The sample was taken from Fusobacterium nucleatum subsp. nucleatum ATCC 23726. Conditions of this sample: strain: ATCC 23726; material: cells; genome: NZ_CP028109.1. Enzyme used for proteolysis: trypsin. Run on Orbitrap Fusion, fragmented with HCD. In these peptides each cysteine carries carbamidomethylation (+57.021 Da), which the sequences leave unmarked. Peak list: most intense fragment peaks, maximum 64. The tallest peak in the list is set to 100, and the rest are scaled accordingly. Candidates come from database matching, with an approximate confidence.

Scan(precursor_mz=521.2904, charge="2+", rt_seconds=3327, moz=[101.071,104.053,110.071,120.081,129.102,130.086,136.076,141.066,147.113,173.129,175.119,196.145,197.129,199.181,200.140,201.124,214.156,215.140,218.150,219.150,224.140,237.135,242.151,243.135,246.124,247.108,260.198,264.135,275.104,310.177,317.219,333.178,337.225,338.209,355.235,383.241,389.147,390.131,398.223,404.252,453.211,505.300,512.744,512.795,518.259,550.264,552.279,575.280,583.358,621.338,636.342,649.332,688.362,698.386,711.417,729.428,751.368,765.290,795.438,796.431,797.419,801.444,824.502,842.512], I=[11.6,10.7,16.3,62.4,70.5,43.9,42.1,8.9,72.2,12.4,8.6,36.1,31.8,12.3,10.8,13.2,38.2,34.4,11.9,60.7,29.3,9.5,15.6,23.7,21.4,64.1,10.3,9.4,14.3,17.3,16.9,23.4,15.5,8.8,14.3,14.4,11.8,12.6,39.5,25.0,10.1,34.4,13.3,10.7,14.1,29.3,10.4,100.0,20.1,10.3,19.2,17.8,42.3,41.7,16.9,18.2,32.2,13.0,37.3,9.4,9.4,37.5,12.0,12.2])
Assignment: FVPDSLHVK, probability 0.99
Chemical formula: C49H76N12O13
Monoisotopic mass: 1040.5655 Da
Precursor error: +0.7 ppm
Share of listed intensity explained: 34%
Bond coverage: 5 of 8
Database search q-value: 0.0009
From protein: Large ribosomal subunit protein uL24 (rplX, Q8RIG6)
Species: Fusobacterium nucleatum
Neutral mass: 1040.566 Da
Order not fixed by the main ion series: F1-V2, S5-L6, H7-V8
Peaks accounted for: imm. H at 110.07, imm. F at 120.08, y1-18 at 129.10, y1-17 at 130.09, y1 at 147.11, a2 at 219.15, y3 at 383.24, y7^2 at 398.22, internal DSLH at 453.21, internal PDSLH at 550.26, y5 at 583.36, internal PDSLHV at 649.33, y6 at 698.39, y7 at 795.44
Another precursor seems to contribute: QLLIGGQGEK [z=2] - b2 at 242.15, y3 at 333.18, b3 at 355.24, y5 at 518.26, y6 at 575.28, y7 at 688.36, y8 at 801.44